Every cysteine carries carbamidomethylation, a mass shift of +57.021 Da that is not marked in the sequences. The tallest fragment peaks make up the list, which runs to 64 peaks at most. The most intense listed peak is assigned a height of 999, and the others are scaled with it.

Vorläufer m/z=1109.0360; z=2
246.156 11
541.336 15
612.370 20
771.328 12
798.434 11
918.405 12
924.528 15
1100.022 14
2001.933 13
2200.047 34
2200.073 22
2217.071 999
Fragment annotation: {"246.156": "y2", "541.336": "b6", "612.370": "b7", "918.405": "y8", "1100.022": "p-H2O++", "2217.071": "p"}
Assignment: TLALAAAMGNSGQIFAHDSDAR [60%]
Measured neutral mass: 2216.057 Da

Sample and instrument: Derived from Caulobacter vibrioides NA1000. Protease used: trypsin. Spectra from timsTOF Pro.